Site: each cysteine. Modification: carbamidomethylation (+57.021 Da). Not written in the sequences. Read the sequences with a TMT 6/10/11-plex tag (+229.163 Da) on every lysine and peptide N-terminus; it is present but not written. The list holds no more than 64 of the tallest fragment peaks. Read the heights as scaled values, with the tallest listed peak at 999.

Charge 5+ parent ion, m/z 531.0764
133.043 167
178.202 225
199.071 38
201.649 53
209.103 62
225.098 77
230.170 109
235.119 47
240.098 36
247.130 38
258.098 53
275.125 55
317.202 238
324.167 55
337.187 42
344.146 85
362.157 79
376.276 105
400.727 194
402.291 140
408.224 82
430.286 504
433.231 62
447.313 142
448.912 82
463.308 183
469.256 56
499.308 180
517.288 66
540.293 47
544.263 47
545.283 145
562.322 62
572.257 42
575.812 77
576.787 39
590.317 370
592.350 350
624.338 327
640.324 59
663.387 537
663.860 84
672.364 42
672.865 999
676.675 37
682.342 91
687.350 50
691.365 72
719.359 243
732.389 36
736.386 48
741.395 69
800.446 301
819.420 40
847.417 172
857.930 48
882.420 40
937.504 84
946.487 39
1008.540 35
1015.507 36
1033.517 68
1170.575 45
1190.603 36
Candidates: {"SICEQVSHHPPAAAHHAESK": "99%"}
Modified residues: only the fixed ones
Precursor mass error: +0.6 ppm
Share of listed intensity explained: 83%
Backbone bonds with an ion: 19 of 19
Source protein: Oxysterol-binding protein 1 (Osbp, Q3B7Z2)
Species: Mus musculus
Residues whose order the peaks leave open: none
Labelled peaks: y11(2+) 672.865, y4 663.387, b2 430.286, b3 590.317, y3 592.350, y10(2+) 624.338, y5 800.446, b4 719.359, b1 317.202, y5(2+) 400.727, y2 463.308, b5 847.417, immonium C(cam) 133.043, int(PPAAAH) 545.283, a2 402.291, cleaved tag 230.170, y1 376.276, int(SHH-H2O) 344.146, y11-H2O(2+) 663.860, y6 937.504, y11(3+) 448.912, int(PPAAA) 408.224, int(SHH) 362.157, int(SH) 225.098, y9(2+) 575.812, a4 691.365, y12(2+) 741.395, b7 1033.517, int(AH) 209.103, a3 562.322, y6(2+) 469.256, int(HH) 275.125, int(VSH) 324.167, b14(2+) 857.930, y8(2+) 540.293, int(HP) 235.119, b8 1170.575, int(PPAA) 337.187, a5 819.420, b6 946.487, b8-H2O(2+) 576.787, int(HH-CO) 247.130, y12-H2O(2+) 732.389, b7-H2O 1015.507, y7 1008.540

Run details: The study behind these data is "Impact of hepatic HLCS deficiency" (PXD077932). Species: Mus musculus. Sample conditions: run type: fraction series; material: liver; genotype: Hlcs floxed; time: 24 h fasted; tmt mix: eGFP-injected control and iCre-injected Hlcs liver knockout; fraction: 15. Protease: trypsin. MS2 spectra: HCD, acquired on Orbitrap Fusion Lumos.